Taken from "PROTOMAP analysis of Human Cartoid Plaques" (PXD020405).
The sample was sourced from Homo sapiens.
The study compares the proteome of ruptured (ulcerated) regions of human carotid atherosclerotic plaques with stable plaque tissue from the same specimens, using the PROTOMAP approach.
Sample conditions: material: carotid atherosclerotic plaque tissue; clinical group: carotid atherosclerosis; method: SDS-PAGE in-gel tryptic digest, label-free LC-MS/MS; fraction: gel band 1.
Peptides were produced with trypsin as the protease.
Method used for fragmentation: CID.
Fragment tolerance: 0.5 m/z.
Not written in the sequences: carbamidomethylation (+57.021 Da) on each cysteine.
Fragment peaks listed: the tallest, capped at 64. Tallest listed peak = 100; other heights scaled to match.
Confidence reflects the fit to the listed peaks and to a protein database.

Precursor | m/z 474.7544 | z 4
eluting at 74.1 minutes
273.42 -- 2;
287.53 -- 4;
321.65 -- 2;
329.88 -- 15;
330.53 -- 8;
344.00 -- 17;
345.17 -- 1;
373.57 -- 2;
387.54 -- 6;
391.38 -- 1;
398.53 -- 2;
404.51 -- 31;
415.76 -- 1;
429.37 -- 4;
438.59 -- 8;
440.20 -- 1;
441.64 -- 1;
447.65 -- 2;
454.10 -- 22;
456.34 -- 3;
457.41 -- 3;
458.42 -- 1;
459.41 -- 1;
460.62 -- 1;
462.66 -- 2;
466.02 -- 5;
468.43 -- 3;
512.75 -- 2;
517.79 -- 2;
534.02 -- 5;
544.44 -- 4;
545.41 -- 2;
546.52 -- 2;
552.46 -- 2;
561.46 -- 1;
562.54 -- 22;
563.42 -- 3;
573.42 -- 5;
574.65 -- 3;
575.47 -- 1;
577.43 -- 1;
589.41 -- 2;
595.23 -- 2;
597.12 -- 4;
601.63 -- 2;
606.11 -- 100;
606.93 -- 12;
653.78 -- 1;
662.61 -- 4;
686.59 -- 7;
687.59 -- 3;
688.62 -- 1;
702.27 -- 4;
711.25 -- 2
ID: IKYAPISGGDHAEVDVPK
Match confidence: 0.95
Modified residues: none; Calculated mass: 1894.9789 Da; Share of listed intensity explained: 53%; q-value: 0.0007; Protein: Tenascin (TNC, P24821); Residues whose order the peaks leave open: I1-P5, I6-S7, G9-K18
Fragment annotation: 344.00 b6++ or y6++; 404.51 y12+++ or b12+++; 534.02 y10++; 562.54 y11++; 573.42 b5; 606.11 y12++ or b12++; 662.61 y13++